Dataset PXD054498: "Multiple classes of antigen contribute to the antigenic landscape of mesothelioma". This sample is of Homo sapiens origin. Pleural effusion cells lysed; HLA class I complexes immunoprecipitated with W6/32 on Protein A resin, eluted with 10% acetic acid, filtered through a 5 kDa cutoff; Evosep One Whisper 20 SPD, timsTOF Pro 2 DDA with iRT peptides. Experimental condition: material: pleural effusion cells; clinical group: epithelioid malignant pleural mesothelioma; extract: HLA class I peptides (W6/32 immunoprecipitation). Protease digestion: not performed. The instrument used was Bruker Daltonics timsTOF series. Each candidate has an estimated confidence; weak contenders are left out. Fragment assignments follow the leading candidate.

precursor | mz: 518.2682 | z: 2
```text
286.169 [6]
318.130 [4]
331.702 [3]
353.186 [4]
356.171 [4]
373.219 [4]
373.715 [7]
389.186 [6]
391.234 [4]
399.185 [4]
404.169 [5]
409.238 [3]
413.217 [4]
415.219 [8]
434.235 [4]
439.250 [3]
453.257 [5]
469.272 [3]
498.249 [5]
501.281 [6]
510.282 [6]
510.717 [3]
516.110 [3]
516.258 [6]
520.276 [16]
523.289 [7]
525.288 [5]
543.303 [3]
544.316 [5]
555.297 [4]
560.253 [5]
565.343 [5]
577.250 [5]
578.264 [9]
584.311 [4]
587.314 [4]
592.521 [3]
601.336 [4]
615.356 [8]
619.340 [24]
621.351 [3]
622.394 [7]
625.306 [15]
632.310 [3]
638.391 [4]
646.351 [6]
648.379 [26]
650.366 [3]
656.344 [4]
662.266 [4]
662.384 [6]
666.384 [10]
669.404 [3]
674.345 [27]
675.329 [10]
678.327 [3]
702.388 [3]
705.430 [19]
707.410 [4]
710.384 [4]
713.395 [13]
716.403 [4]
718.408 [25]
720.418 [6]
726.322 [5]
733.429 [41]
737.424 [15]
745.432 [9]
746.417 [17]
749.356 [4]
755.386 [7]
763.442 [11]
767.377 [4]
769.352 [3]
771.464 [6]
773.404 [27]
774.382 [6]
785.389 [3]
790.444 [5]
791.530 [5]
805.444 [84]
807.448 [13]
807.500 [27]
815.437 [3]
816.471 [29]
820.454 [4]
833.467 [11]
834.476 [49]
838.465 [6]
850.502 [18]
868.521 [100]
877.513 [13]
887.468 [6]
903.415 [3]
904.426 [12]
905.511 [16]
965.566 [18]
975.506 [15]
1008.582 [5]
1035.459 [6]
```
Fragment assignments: 391.23 [y3] | 520.28 [y4] | 619.34 [y5] | 718.41 [y6] | 805.44 [y7] | 318.13 [b3] | 516.26 [b5] | 773.40 [b7] | 904.43 [b8] | 373.22 [y3-H2O] | 601.34 [y5-H2O] | 399.19 [b4-H2O] | 498.25 [b5-H2O] | 755.39 [b7-H2O] | 286.17 [int SVV] | 389.19 [int EKM] | 415.22 [int ESVV]
Suggested sequence: TESVVEKML
Conf.: confident
Mods: none; Theoretical neutral mass: 1034.5318 Da; Precursor mass error: -9.6 ppm; Explained intensity: 24%; Backbone bonds with an ion: 7 of 8; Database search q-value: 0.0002; Observed mass: 1034.522 Da; Residues the ladder does not order: T1-E2
Probable second peptide in the scan: APPRTPLTAL/2 at m/z 518.81, with 523.29 [b5] | 733.43 [b7] | 771.46 [y7] | 834.48 [b8] | 868.52 [y8] | 905.51 [b9] | 965.57 [y9]